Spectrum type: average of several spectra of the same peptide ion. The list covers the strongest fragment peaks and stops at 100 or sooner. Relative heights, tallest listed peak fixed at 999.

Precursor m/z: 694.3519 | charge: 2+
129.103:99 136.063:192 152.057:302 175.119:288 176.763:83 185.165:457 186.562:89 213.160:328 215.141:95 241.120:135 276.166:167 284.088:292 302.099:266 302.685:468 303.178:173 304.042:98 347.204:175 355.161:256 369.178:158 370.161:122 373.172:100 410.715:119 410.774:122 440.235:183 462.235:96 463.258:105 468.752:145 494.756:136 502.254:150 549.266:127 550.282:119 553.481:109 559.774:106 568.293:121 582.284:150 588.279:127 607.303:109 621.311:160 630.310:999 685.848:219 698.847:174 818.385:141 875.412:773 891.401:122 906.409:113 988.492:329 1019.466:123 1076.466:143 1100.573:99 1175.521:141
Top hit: LVVGQEHYDTAR
How sure: secure, 99%
Modifications: none
Elemental formula: C60H94N18O20
Backbone bonds with an ion: 7 of 11
From protein: ATP synthase subunit beta (atpD, P0ABB4)
Order not shown by the fragments: L1-V2, E6-Y8, T10-A11
Ions assigned:
* 175.119 = y1
* 185.165 = a2
* 213.160 = b2
* 347.204 = y3
* 373.172 = y6-17(2+)
* 462.235 = y4
* 588.279 = y10(2+)
* 607.303 = b11(2+)
* 685.848 = parent-17(2+)
* 891.401 = y7
* 1019.466 = y8
* 1076.466 = y9
* 1175.521 = y10

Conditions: The sample under study is from Escherichia coli. The experiment used HCD for fragmentation.